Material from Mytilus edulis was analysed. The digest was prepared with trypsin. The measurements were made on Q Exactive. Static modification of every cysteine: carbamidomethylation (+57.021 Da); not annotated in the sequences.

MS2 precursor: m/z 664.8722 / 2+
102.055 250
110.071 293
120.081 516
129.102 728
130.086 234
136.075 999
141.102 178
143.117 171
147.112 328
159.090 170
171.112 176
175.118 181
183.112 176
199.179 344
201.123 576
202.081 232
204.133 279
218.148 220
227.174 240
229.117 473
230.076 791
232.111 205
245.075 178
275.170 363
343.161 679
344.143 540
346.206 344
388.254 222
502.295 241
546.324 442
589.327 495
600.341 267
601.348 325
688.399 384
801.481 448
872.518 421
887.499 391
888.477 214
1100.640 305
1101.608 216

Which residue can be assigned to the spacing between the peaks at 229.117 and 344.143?
The gap comes to 115.026. The residue that fits is aspartate (D), residue mass 115.027.

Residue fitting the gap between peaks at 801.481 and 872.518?
The gap is 71.037, which matches alanine (A), residue mass 71.037.

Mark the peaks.
imm E at 102.055 | y1-18 at 129.102 | y1-17 at 130.086 | y1 at 147.112 | a2 at 201.123 | y2 at 218.148 | b2 at 229.117 | b3 at 344.143 | y4 at 346.206 | y6 at 502.295 | y7 at 589.327 | y8 at 688.399 | y9 at 801.481 | y10 at 872.518 | y12 at 1100.640

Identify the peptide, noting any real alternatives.
VEDLALVSGVGAAK (confidence 0.99)

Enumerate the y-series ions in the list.
y1, y2, y4, y6, y7, y8, y9, y10 and y12.

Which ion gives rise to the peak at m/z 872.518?
That peak, m/z 872.518, is y10: the last 10 residues (ALVSGVGAAK), charge 1+.

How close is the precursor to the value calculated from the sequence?
Referenced to the computed m/z of 664.8746, the error is -3.7 ppm.